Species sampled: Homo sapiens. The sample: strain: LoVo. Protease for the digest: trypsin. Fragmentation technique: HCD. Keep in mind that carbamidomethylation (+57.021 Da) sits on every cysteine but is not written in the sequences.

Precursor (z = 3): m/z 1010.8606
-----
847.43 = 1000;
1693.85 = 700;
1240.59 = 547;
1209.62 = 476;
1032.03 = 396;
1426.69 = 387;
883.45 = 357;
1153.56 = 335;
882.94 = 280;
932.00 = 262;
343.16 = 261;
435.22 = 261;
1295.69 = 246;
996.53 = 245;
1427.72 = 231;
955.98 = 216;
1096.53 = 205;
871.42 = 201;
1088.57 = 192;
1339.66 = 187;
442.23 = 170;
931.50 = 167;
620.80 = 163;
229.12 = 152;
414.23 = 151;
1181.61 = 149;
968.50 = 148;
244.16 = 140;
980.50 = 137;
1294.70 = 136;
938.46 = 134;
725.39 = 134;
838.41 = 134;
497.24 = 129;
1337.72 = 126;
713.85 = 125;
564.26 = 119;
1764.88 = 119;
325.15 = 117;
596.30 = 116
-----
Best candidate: VEGGVK[Carbamyl]GGQIGLQAPGLSVSGPQGHLESGSGK (95%)
Molecular formula: C128H212N40O45 | Monoisotopic mass: 3029.5530 Da | Error: +2.3 ppm | Backbone bonds with an ion: 16 of 31 | Protein match: Neuroblast differentiation-associated protein AHNAK (AHNAK, Q09666) | Residues the ladder does not order: V1-E2, G7-Q9, G11-Q13, P15-L17, P22-Q23, G24-L26, S28-K32
Fragment assignments: 435.22 -> y5, 564.26 -> y6, 871.42 -> y9, 1096.53 -> y11, 1153.56 -> y12, 1240.59 -> y13, 620.80 -> y13++, 1339.66 -> y14, 1426.69 -> y15, 713.85 -> y15++, 1693.85 -> y18, 847.43 -> y18++, 1764.88 -> y19, 882.94 -> y19++, 1032.03 -> y22++, 1088.57 -> y23++, 1209.62 -> y26++, 229.12 -> b2, 343.16 -> b4, 442.23 -> b5, 968.50 -> b10, 1337.72 -> b14, 938.46 -> y20-NH3++, 325.15 -> b4-H2O, 596.30 -> b6-NH3, 838.41 -> b9-NH3, 414.23 -> a5, 883.45 -> y19++ M+1